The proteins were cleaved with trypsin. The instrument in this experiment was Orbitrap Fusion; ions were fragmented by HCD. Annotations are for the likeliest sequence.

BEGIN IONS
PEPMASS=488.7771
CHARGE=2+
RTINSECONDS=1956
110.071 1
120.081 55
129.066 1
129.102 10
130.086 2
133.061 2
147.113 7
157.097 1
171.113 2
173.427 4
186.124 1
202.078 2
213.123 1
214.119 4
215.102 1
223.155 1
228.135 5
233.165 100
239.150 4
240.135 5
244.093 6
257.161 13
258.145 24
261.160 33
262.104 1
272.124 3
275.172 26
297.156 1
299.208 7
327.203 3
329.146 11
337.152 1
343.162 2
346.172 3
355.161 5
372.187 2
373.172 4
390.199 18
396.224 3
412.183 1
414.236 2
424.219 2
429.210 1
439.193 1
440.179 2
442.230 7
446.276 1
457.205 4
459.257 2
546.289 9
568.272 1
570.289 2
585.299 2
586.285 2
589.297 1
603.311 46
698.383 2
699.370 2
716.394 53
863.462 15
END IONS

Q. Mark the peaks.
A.
y1 147.113
y2 275.172
y3 390.199
y5 546.289
y6 603.311
y7 716.394
y8 863.462
b2 261.160
y1-18 129.102
y1-17 130.086
y2-18 257.161
y2-17 258.145
y3-18 372.187
y3-17 373.172
y6-18 585.299
y6-17 586.285
y7-18 698.383
y7-17 699.370
a2 233.165
internal GV 157.097
internal LG 171.113
internal GGV 214.119
internal VD 215.102
internal LGG 228.135
internal DQ 244.093
internal GVD 272.124
internal LGGV 327.203
internal GGVD 329.146
internal VDQ 343.162
Imm-F 120.081

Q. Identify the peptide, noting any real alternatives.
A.
1. IFLGGVDQK	99%

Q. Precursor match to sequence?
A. The computed m/z is 488.7767; the error is therefore +0.7 ppm.

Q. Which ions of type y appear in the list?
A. y1, y2, y3, y5, y6, y7 and y8.

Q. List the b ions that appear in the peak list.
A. b2.

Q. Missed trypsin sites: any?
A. Zero.